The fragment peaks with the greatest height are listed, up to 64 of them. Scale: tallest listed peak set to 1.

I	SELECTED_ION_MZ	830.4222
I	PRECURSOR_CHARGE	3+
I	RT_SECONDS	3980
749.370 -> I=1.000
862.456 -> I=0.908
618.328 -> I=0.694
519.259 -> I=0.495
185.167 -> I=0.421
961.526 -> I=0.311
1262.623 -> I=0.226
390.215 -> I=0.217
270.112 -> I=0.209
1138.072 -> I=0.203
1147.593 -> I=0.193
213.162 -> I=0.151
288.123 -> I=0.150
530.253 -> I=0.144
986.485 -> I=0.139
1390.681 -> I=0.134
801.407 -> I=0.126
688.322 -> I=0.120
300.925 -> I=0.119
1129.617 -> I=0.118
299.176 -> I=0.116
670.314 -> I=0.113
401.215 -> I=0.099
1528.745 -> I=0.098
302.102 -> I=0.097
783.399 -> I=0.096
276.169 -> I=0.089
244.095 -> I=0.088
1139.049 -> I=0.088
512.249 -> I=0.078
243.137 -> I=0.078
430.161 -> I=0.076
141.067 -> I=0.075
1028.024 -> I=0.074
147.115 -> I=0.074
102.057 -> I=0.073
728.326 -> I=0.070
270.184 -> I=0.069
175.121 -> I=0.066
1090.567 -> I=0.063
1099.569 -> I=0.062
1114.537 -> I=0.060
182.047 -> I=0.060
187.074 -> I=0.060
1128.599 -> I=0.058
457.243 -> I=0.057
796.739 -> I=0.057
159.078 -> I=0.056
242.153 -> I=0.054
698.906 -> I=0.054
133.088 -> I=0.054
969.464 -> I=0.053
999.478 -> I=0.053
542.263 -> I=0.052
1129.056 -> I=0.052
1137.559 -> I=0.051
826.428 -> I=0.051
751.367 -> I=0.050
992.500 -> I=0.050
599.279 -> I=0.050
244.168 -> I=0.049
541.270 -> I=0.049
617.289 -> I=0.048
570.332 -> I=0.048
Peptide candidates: {"GTELESAINALQDGEVLMVENTR": 0.99}
Modified residues: none
Formula: C103H173N29O40S
Calculated monoisotopic mass: 2488.2115 Da
Error: +13.3 ppm
Share of listed intensity explained: 79%
Bond coverage: 19 of 22
Protein: Phosphoglycerate kinase (pgk, A0A9Q3SV66)
Residues: 97-119
Protein's organism: Leuconostoc gasicomitatum
Peak assignments:
749.370	y6
862.456	y7
618.328	y5
519.259	y4
185.167	internal-VL-CO
961.526	y8
1262.623	y11
390.215	y3
270.112	b3-H2O
1147.593	y10
213.162	internal-VL
288.123	b3
530.253	b5
986.485	b10
1390.681	y12
801.407	b8
688.322	b7
299.176	internal-AIN
670.314	b7-H2O
1528.745	b15
302.102	internal-DGE
783.399	b8-H2O
276.169	y2
244.095	internal-QD
243.137	internal-EL
430.161	internal-QDGE
141.067	b2-H2O
102.057	Imm-E
175.121	y1
1090.567	y9
1099.569	b11
187.074	internal-GE
159.078	b2
242.153	internal-LQ
969.464	b10-NH3
599.279	b6-H2O
617.289	b6

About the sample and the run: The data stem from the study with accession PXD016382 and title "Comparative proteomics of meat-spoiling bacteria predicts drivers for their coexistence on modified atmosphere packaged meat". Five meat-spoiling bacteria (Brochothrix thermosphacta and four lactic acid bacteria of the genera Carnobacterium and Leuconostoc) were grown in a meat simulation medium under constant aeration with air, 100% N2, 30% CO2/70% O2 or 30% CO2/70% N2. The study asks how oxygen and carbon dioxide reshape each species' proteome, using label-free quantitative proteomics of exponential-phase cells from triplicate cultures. Recorded for this sample: material: bacterial cells; medium: meat simulation medium; time: exponential growth phase. Digestion was done with trypsin. Instrument: Q Exactive HF-X (fragmentation by HCD).